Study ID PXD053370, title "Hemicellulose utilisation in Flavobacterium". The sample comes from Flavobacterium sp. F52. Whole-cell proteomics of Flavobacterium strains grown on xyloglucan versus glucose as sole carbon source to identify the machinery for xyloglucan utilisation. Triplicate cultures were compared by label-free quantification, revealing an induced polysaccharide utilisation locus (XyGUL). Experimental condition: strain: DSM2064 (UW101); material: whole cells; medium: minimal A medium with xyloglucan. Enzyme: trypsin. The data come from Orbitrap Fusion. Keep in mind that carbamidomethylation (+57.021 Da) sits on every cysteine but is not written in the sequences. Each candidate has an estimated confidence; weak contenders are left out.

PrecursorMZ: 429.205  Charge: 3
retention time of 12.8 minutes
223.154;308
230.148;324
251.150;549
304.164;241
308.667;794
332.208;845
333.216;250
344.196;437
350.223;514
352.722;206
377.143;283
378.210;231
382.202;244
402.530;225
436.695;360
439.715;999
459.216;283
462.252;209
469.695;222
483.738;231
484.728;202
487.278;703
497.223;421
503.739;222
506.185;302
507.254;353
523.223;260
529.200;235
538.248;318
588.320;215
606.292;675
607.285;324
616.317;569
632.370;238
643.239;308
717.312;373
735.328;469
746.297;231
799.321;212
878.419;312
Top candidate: HLVHEFDNM(+15.99)K
P(correct): 99%
Chemical formula: C56H84N16O17S
Calculated monoisotopic mass: 1284.5921 Da
Intensity explained: 53%
Measured neutral mass: 1284.593 Da
Order not shown by the fragments: H1-L2, N8-K10
Interpreted peaks:
- y4, 523.22
- y6, 799.32
- b2, 251.15
- b3, 350.22
- b4, 487.28
- b5, 616.32
- b5^2+, 308.67
- b6^2+, 382.20
- b7, 878.42
- b7^2+, 439.72
- y3-CH4SO, 344.20
- y4-NH3, 506.19
- y5-CH4SO, 606.29
- b3-H2O, 332.21
- a2, 223.15